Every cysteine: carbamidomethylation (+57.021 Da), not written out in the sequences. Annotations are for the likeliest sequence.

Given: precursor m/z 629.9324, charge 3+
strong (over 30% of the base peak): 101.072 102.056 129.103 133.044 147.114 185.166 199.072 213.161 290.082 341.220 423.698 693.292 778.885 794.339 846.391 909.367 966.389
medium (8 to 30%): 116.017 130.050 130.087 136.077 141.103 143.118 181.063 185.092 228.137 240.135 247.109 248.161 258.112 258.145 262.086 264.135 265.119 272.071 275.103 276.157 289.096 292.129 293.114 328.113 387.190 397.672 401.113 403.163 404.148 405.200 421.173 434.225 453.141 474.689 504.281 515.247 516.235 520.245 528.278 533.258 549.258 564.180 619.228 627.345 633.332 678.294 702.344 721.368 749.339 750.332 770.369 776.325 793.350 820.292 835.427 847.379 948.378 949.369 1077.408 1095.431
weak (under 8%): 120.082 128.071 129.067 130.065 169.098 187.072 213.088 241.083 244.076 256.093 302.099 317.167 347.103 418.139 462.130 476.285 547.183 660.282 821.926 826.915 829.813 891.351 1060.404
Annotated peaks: 147.114 y1; 276.157 y2; 405.200 y3; 533.258 y4; 693.292 y5; 794.339 y6; 397.672 y6 2+; 909.367 y7; 966.389 y8; 1095.431 y9; 213.161 b2; 341.220 b3; 504.281 b4; 633.332 b5; 129.103 y1-H2O; 130.087 y1-NH3; 258.145 y2-H2O; 387.190 y3-H2O; 515.247 y4-H2O; 516.235 y4-NH3; 891.351 y7-H2O; 948.378 y8-H2O; 949.369 y8-NH3; 474.689 y8-H2O 2+; 619.228 y10-H2O 2+; 829.813 y13-NH3 2+; 776.325 b6-NH3; 185.166 a2; 187.072 internal-EG; 228.137 internal-VQ; 244.076 internal-TC-H2O; 258.112 internal-QE; 262.086 internal-TC; 264.135 internal-QY-CO; 265.119 internal-YE-CO; 272.071 internal-EC-H2O; 275.103 internal-YE-H2O; 289.096 internal-CQ; 290.082 internal-EC; 292.129 internal-QY; 293.114 internal-YE; 302.099 internal-EGD; 347.103 internal-CEG; 403.163 internal-QYE-H2O; 418.139 internal-CQE; 421.173 internal-QYE; 462.130 internal-CEGD; 520.245 internal-VQYE; 547.183 internal-CQEE; 101.072 Imm-Q; 102.056 Imm-E; 133.044 Imm-C(cam); 136.077 Imm-Y
Putative IDs:
1. IVQYECEGDTCQEEK (0.99)
Molecular formula: C76H118N20O32S2; Theoretical neutral mass: 1886.7662 Da; Mass error: +4.8 ppm; Intensity explained: 67%; Bonds covered: 13 of 14; Observed mass: 1886.775 Da

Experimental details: This sample is of Homo sapiens origin. Conditions of this sample: material: colorectal tissue, microdissected cells (FFPE); clinical group: adenoma. The protease used was trypsin. Method used for fragmentation: HCD.